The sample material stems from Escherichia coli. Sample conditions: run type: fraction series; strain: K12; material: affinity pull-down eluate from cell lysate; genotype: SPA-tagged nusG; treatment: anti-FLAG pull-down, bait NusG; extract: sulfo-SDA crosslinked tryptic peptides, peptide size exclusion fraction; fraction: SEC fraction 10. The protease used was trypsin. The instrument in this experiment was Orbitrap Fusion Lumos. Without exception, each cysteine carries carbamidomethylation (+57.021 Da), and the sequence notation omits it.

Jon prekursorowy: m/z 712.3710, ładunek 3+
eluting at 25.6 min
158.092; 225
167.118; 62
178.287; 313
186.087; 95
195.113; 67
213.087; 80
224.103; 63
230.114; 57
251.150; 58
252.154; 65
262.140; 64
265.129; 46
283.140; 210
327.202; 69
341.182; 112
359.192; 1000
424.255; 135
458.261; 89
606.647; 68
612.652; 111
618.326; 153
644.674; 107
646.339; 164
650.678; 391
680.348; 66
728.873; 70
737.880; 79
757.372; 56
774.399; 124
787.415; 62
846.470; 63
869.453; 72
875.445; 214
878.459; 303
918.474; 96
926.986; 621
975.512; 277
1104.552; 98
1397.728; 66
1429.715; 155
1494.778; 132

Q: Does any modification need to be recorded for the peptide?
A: No modification to report.

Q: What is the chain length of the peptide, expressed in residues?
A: Number of residues: 20.

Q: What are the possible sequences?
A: NAPPPTKPVETQTQSTVPDK
Estimated confidence: secure

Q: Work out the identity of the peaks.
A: 158.09 [a2] | 167.12 [int. PP-28] | 186.09 [b2] | 195.11 [int. PP] | 213.09 [int. PD] | 230.11 [int. TQ] | 262.14 [y2] | 265.13 [b3-18] | 283.14 [b3] | 327.20 [int. PTK] | 341.18 [y3-18] | 359.19 [y3] | 424.26 [int. PPTK] | 458.26 [y4] | 618.33 [y17^3+] | 646.34 [y6] | 650.68 [y18^3+] | 757.37 [y7-17] | 774.40 [y7] | 869.45 [y16-18^2+] | 875.45 [y8] | 878.46 [y16^2+] | 918.47 [y17-17^2+] | 926.99 [y17^2+] | 975.51 [y18^2+] | 1104.55 [y10] | 1429.72 [y13]